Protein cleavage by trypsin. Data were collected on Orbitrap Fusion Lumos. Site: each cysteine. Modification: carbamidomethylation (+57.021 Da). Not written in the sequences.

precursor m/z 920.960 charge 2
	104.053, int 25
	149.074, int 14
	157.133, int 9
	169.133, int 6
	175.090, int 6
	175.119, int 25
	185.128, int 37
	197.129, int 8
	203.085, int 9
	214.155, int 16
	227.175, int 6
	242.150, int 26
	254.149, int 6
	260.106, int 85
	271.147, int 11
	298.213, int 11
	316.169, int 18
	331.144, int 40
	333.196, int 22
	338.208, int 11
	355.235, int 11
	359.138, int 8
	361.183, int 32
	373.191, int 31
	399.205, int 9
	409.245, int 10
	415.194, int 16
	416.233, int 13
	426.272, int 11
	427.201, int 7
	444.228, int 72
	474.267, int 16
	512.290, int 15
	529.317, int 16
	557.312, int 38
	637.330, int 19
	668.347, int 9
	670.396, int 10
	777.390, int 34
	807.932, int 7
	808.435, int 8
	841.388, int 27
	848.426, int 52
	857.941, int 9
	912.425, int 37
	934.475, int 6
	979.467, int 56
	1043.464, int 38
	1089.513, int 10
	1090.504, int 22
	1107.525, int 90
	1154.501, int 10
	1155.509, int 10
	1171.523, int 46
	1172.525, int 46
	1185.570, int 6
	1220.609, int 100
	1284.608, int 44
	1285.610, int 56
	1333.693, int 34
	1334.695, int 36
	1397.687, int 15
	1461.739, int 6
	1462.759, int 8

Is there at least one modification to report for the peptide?
Yep: oxidation on M11.

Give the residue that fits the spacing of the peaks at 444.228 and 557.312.
A gap of 113.084 fits leucine or isoleucine (L/I), residue mass 113.084.

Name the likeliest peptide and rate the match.
- LAMQIIQMAGM[Oxidation]YLGER (0.99)

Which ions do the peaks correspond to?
{"imm(M)": 104.053, "a2": 157.133, "y1": 175.119, "b2": 185.128, "int. MAG": 260.106, "b3": 316.169, "int. AMQ": 331.144, "int. QII": 355.235, "y3": 361.183, "int. MQI": 373.191, "a4": 416.233, "b4-NH3": 427.201, "b4": 444.228, "y4": 474.267, "a5": 529.317, "b5": 557.312, "y5": 637.330, "b6": 670.396, "y7-CH4SO": 777.390, "y7": 841.388, "y8-CH4SO": 848.426, "y8": 912.425, "y9-CH4SO": 979.467, "y9": 1043.464, "y10-CH4SO": 1107.525, "y10-NH3": 1154.501, "y10-NH3+i": 1155.509, "y10": 1171.523, "y10+i": 1172.525, "y11-CH4SO": 1220.609, "y11": 1284.608, "y11+i": 1285.610, "y12-CH4SO": 1333.693, "y12-CH4SO+i": 1334.695, "y12": 1397.687}